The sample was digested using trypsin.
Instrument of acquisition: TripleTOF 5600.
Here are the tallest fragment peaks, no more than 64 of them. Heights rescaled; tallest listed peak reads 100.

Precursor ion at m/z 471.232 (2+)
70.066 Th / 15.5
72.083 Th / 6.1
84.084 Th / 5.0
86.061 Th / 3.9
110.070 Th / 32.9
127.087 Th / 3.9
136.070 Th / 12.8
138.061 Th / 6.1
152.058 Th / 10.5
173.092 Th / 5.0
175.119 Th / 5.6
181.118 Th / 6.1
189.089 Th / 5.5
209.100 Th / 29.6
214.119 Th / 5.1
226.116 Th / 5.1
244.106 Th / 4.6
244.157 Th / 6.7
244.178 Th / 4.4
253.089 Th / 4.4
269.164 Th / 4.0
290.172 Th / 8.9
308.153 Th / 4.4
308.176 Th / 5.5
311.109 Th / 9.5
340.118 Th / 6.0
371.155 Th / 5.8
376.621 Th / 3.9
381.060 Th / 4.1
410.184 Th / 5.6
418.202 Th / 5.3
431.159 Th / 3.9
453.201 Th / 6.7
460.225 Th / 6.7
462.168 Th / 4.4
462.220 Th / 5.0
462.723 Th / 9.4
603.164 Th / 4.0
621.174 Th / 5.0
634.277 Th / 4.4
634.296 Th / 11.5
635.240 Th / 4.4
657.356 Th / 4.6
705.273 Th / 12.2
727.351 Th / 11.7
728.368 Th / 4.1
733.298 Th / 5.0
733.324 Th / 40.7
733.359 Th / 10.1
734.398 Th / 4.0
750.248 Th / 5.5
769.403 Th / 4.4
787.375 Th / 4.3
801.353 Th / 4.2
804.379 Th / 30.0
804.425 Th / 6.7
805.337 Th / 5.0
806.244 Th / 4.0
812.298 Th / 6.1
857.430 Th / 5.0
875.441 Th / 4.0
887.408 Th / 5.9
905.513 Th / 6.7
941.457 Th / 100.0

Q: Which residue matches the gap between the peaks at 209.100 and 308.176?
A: The match is valine (V): gap 99.076, residue mass 99.068.

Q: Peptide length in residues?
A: Residues: 8.

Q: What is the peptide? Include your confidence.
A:
  HAVSENER (99%)

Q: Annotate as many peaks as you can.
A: 72.08 imm(V) | 110.07 imm(H) | 175.12 y1 | 209.10 b2 | 308.18 b3 | 418.20 y3 | 462.22 parent-H2O 2+ | 462.72 parent-NH3 2+ | 634.28 y5 | 733.36 y6 | 787.38 y7-NH3 | 804.38 y7

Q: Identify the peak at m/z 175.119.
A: The signal at m/z 175.119 is annotated y1: the last residue (R), charge 1+.